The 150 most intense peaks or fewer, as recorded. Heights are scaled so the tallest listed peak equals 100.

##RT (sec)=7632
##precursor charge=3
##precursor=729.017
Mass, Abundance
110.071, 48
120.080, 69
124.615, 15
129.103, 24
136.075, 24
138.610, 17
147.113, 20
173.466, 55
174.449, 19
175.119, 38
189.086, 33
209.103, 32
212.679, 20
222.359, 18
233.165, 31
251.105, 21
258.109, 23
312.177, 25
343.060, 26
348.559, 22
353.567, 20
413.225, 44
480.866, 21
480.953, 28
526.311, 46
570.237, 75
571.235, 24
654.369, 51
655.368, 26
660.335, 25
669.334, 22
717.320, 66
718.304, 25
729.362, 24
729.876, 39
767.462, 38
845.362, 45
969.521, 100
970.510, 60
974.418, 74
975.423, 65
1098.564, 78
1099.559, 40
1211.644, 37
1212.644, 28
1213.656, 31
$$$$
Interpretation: HAC[+58.0055]SLFQELESDIQLTHR
Match confidence: 99%
Modified residues: carboxymethylation on C3
Chemical formula: C93H145N27O32S
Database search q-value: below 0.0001
Precursor neutral mass: 2184.029 Da
Order not shown by the fragments: H1-A2, C3-L5, F6-Q7, S11-D12
Fragment annotation: 110.071 is Imm-H | 120.080 is Imm-F | 175.119 is y1 | 209.103 is b2 | 258.109 is internal-QE | 312.177 is y2 | 413.225 is y3 | 526.311 is y4 | 570.237 is b5 | 571.235 is b5 isotope | 654.369 is y5 | 655.368 is y5 isotope | 767.462 is y6 | 845.362 is b7 | 969.521 is y8 | 974.418 is b8 | 975.423 is b8 isotope | 1098.564 is y9 | 1099.559 is y9 isotope | 1211.644 is y10 | 1212.644 is y10 isotope | 1213.656 is y10 2nd isotope

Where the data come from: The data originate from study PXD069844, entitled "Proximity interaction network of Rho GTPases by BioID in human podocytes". The sample analysed here came from Homo sapiens. Experimental condition: material: immortalized podocytes, streptavidin pulldown. Cleavage enzyme: trypsin. Instrument: Orbitrap Fusion.